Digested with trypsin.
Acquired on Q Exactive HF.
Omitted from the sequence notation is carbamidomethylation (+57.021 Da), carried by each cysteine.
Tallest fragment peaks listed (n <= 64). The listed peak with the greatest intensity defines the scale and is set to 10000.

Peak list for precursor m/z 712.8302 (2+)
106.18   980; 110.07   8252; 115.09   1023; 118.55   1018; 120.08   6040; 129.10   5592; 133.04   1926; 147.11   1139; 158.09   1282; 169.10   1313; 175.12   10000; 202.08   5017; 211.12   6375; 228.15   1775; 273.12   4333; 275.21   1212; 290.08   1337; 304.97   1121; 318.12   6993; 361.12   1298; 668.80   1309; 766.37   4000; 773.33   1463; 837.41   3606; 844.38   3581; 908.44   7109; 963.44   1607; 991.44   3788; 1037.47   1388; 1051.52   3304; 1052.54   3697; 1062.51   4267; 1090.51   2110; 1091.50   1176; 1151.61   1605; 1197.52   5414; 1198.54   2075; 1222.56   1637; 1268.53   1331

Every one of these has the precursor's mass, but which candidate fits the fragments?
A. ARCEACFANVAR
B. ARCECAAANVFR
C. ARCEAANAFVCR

Which one? C, ARCEAANAFVCR. Looking at matched b and y ions, we get 6 for A, 5 for B and 11 for C.

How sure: 99%
Annotated peaks: [(120.08, "imm(F)"), (133.04, "imm(C(cam))"), (158.09, "y1-NH3"), (175.12, "y1"), (211.12, "b2-NH3"), (228.15, "b2"), (290.08, "internal-CE"), (318.12, "y2-NH3"), (361.12, "internal-CEA"), (668.80, "y11-NH3^2+"), (766.37, "y6"), (773.33, "b7"), (837.41, "y7"), (844.38, "b8"), (908.44, "y8"), (963.44, "a9"), (991.44, "b9"), (1037.47, "y9"), (1062.51, "a10"), (1090.51, "b10"), (1197.52, "y10")]